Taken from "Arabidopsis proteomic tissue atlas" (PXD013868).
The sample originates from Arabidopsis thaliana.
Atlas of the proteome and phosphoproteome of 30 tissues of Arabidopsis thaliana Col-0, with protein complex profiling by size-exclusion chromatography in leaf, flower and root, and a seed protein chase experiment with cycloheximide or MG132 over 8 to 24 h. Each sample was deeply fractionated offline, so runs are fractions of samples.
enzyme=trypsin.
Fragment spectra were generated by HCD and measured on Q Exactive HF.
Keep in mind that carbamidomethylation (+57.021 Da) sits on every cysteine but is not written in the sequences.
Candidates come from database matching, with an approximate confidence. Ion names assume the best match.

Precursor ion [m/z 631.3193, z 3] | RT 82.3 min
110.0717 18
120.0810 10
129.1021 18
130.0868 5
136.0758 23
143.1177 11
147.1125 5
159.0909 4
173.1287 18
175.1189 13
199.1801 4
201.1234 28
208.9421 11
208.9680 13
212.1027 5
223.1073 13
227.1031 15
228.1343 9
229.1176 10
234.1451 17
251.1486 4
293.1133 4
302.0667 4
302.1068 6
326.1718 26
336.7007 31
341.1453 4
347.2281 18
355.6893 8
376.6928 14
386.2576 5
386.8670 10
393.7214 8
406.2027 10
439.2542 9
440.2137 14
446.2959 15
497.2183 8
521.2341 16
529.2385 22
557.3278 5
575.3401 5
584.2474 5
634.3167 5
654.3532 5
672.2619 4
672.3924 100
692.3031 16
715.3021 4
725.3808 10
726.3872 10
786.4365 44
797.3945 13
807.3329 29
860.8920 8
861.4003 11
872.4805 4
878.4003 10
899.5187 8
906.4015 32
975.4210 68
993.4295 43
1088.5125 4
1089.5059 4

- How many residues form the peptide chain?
  Length: 16 residues.

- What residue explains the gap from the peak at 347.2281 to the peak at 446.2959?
  The gap is 99.0678, which matches valine (V), residue mass 99.0684.

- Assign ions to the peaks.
  147.1125 is y1 | 234.1451 is y2 | 347.2281 is y3 | 446.2959 is y4 | 575.3401 is y5 | 672.3924 is y6 | 336.7007 is y6²⁺ | 786.4365 is y7 | 393.7214 is y7²⁺ | 899.5187 is y8 | 229.1176 is b2 | 529.2385 is b4 | 692.3031 is b5 | 807.3329 is b6 | 906.4015 is b7 | 993.4295 is b8 | 497.2183 is b8²⁺ | 129.1021 is y1-H2O | 130.0868 is y1-NH3 | 557.3278 is y5-H2O | 975.4210 is b8-H2O | 1088.5125 is b9-H2O | 201.1234 is a2 | 878.4003 is a7 | 212.1027 is internal NP | 227.1031 is internal PE | 228.1343 is internal IN | 326.1718 is internal PEV | 341.1453 is internal NPE | 439.2542 is internal PEVI | 440.2137 is internal NPEV | 110.0717 is Imm-H | 136.0758 is Imm-Y

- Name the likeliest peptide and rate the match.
  DLYHYDVSINPEVISK
Match probability: 99%

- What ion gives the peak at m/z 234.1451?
  What appears at m/z 234.1451 is y2, namely the last 2 residues (SK), charge 1+.